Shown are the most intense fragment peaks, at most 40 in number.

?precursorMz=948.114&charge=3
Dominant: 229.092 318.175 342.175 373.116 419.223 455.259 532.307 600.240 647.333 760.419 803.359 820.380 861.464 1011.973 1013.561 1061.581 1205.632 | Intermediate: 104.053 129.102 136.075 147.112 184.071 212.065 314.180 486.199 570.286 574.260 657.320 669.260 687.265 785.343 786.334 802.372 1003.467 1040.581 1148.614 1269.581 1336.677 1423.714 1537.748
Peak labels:
147.112	y1 +K
318.175	y3 +GN
419.223	y4 +T
532.307	y5 +L
647.333	y6 +D
760.419	y7 +I
861.464	y8 +T
1061.581	y10 +LS
1148.614	y11 +S
1205.632	y12 +G
1336.677	y13 +M
1423.714	y14 +S
1537.748	y15 +N
1011.973	y19++
229.092	b2 +NN
342.175	b3 +L
455.259	b4 +L
570.286	b5 +D
657.320	b6 +S
820.380	b7 +Y
129.102	y1-H2O
1003.467	y19-NH3++
212.065	b2-NH3
802.372	b7-H2O
803.359	b7-NH3
314.180	a3
373.116	internal PDC[Carbamidomethyl]
486.199	internal PDC[Carbamidomethyl]I
600.240	internal PDC[Carbamidomethyl]IN
104.053	immonium M
136.075	immonium Y
Call: NNLLDSYPDC[Carbamidomethyl]INSMGSLSTIDLTGNK
Posterior probability: 0.99
Chemical formula: C118H192N32O45S2; Calculated mass: 2841.3161 Da; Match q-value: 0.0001; Protein match: Leucine-rich repeat-containing N-terminal plant-type domain-containing protein (AXG93_4476s1000, A0A176W419); Residues: 305-330; Organism: Marchantia polymorpha; Observed mass: 2841.320 Da

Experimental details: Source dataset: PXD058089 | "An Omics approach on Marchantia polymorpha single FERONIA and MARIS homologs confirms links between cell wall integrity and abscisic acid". This one is from Marchantia polymorpha. Conditions of this sample: run type: fraction series; material: thallus with rhizoids; pooled conditions: Tak-1, Tak-2, Mpfer-1, Mpmri-1; extract: strong cation exchange fractionation; fraction: SCX fraction 5. The sample was digested using trypsin. Acquisition details: instrument Q Exactive Plus, fragmentation HCD.